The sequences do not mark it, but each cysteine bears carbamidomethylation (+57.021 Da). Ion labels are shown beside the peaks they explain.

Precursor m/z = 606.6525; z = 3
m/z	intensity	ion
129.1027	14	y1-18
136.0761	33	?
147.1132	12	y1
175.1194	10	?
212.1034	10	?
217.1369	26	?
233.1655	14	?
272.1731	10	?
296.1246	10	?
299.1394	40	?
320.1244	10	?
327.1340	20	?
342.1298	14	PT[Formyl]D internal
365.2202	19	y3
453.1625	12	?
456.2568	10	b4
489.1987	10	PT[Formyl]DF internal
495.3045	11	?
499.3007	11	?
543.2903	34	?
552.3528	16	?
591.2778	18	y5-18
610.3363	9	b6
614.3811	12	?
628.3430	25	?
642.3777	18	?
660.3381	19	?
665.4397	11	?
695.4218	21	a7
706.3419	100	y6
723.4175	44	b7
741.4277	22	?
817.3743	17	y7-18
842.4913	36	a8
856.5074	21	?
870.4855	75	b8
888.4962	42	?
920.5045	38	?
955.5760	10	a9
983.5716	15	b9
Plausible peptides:
1. LDARPGLFLEPT[Formyl]DFAK - highly likely, 85%
Formula: C84H128N20O25; Theoretical neutral mass: 1816.9360 Da; Bond coverage: 8 of 15; From protein: Pyruvate carboxylase (SMACR_05967, A0A8S8ZUM7); Location: 944-959; Protein's organism: Sordaria macrospora; Measured neutral mass: 1816.936 Da; Order not shown by the fragments: L1-R4, P5-G6, P11-D13, F14-A15

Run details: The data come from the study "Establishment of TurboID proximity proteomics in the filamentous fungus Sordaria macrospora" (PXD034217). Sampled organism(s): Sordaria macrospora. The sample: material: mycelium; medium: Sordaria Westergaard's medium with 50 nM biotin and 40 mg/L arginine; time: 4 days growth; treatment: biotin boost 10 µM, 30 min; extract: biotin affinity purification (Strep-Tactin). Enzymatic digestion was performed using trypsin. Measurements were performed with Q Exactive HF as the instrument. Peaks come from MaxQuant's processed lists, in which most multiply charged fragments are given as 1+.